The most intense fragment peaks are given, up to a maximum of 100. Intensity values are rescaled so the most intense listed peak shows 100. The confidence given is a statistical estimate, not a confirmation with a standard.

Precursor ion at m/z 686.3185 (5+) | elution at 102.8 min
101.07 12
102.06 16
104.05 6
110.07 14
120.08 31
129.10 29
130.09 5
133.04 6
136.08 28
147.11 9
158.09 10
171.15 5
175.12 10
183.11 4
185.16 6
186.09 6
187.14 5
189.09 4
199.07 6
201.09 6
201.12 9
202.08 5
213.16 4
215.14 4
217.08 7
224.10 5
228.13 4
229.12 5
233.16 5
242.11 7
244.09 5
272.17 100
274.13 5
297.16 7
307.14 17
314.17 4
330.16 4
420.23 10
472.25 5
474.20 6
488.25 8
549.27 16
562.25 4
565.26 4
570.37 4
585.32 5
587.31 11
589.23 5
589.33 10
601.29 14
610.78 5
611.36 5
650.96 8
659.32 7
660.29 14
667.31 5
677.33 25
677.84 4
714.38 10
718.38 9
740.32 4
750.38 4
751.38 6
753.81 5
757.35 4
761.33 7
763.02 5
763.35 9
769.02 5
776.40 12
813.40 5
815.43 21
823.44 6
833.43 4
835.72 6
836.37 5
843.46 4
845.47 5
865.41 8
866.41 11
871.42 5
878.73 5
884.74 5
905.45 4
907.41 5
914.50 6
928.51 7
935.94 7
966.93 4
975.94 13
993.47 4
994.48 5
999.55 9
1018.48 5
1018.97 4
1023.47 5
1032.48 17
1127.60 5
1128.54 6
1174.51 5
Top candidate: ESEKENYLSEHC(+57.02)PPLHIPGSMSEVQELC(+57.02)K
Certainty: firm, 99%
Other candidates: -
Formula: C145H227N39O51S3; Error: +0.9 ppm; Share of listed intensity explained: 38%; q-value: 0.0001; Protein match: Troponin I, fast skeletal muscle (Tnni2, P13412); Protein's organism: Mus musculus; Measured neutral mass: 3426.556 Da; Order taken from the database: E1-S2, E3-L8, S9-C12, P13-L15, P18-S20, M21-S22
Peak identities: 129.10 -> y1-H2O, 136.08 -> immonium Y, 677.33 -> y5, 307.14 -> y2, 1032.48 -> b17++, 549.27 -> y4, 102.06 -> a1, 110.07 -> immonium H, 975.94 -> b16++, 776.40 -> y6, 101.07 -> immonium Q, 420.23 -> y3, 147.11 -> y1, 650.96 -> b16+++, 242.11 -> int PGS, 217.08 -> b2, 659.32 -> y5-H2O, 133.04 -> immonium C(cam), 104.05 -> immonium M, 199.07 -> b2-H2O, 753.81 -> b12++, 130.09 -> y1-NH3, 769.02 -> b20+++, 1023.47 -> b17-H2O++, 994.48 -> b8 M+1, 589.23 -> int PGSMSE, 224.10 -> int PGS-H2O, 884.74 -> b23+++, 907.41 -> b15++, 905.45 -> y7, 993.47 -> b8, 966.93 -> b16-H2O++, 330.16 -> y5-H2O++, 189.09 -> a2, 562.25 -> y9++

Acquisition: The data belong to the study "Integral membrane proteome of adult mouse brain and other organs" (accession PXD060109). This one is from Mus musculus. Recorded for this sample: genotype: wild type; material: skeletal muscle; extract: integral membrane fraction (carbonate-extracted); time: adult. Enzyme: trypsin.